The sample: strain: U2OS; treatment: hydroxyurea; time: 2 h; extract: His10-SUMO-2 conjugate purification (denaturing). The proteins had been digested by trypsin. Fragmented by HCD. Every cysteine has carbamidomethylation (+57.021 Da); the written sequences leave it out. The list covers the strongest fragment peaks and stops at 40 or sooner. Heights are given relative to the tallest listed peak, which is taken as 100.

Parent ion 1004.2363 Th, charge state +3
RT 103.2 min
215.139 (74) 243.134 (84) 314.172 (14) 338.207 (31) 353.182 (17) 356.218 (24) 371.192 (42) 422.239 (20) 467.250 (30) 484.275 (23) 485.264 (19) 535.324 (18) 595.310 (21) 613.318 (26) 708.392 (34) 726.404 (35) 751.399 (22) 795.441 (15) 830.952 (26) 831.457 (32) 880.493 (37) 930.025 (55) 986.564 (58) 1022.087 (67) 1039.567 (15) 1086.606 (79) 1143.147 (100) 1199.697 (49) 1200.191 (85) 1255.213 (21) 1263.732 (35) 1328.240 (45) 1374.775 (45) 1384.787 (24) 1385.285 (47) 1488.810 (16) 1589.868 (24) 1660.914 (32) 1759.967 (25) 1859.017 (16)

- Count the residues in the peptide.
  Peptide length = 27 residues.

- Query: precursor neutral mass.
  Multiplying (m/z − 1.00728) by 3 gives a neutral mass of 3009.687 Da.

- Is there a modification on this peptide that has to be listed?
  No reportable modification.

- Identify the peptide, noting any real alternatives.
  - EILEQLLEAIVVATNPSGRLISELFQK - 99%

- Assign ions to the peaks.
  215.14: a2+, 243.13: b2+, 314.17: internal LEA, 338.21: b3-H2O+, 353.18: internal LEQ-H2O, 356.22: b3+, 371.19: internal LEQ, 422.24: y3+, 467.25: b4-H2O+, 484.28: internal ILEQ, 485.26: b4+, 535.32: y4+, 595.31: b5-H2O+, 613.32: b5+, 708.39: b6-H2O+, 726.40: b6+, 751.40: y6+, 795.44: y14++, 830.95: y15++, 831.46: y15++ 13C, 880.49: y16++, 930.03: y17++, 986.56: y18++, 1022.09: y19++, 1039.57: b9+, 1086.61: y20++, 1143.15: y21++, 1199.70: y22++, 1200.19: y22++ 13C, 1255.21: y23-NH3++, 1263.73: y23++, 1328.24: y24++, 1374.78: y12+, 1384.79: y25++, 1385.29: y25++ 13C, 1488.81: y13+, 1589.87: y14+, 1660.91: y15+, 1759.97: y16+, 1859.02: y17+

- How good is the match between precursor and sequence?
  With a calculated m/z of 1004.2323, the error comes to +4.0 ppm.